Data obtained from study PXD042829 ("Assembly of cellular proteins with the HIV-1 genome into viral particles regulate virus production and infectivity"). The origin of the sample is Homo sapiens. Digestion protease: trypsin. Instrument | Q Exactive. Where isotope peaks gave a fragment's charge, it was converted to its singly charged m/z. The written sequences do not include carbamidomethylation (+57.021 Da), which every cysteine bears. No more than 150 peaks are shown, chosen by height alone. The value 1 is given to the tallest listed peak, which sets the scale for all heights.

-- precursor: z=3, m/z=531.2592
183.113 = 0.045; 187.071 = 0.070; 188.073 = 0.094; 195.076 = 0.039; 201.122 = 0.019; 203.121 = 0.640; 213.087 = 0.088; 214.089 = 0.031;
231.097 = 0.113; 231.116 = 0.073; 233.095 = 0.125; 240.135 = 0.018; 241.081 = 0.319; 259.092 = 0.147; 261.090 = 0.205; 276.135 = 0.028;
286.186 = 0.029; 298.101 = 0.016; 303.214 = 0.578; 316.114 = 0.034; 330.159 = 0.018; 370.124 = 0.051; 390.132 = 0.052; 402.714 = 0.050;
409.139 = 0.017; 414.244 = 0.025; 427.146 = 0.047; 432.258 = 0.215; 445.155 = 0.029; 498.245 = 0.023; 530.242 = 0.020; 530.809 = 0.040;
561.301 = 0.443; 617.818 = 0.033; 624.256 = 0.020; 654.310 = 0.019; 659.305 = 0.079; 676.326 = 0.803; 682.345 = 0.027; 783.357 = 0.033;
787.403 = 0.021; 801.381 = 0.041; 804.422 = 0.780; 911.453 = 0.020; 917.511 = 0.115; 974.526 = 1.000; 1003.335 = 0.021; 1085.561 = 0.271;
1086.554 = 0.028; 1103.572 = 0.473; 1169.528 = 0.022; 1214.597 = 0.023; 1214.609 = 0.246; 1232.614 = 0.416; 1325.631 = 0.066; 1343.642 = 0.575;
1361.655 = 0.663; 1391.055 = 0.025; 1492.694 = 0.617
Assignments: {"303.214": "y2", "432.258": "y3", "561.301": "y4", "676.326": "y5", "804.422": "y6", "402.714": "y6++", "917.511": "y7", "974.526": "y8", "1103.572": "y9", "1232.614": "y10", "1361.655": "y11", "1492.694": "y12", "231.116": "b2", "286.186": "y2-NH3", "414.244": "y3-H2O", "659.305": "y5-NH3", "787.403": "y6-NH3", "1085.561": "y9-H2O", "1214.597": "y10-H2O", "1343.642": "y11-H2O", "203.121": "a2", "187.071": "int EG", "231.097": "int EE-CO", "233.095": "int ME-CO", "241.081": "int EE-H2O", "259.092": "int EE", "261.090": "int ME", "298.101": "int EEG-H2O", "316.114": "int EEG", "390.132": "int MEE", "445.155": "int EEEG"}
Sequences that fit: {"VMEEEGLKDEEKR": "99%"}
Modifications: none
Intensity explained: 88%
Bonds covered: 11 of 12
Protein: Serine/threonine-protein kinase 38 (STK38, Q15208)
Organism: Homo sapiens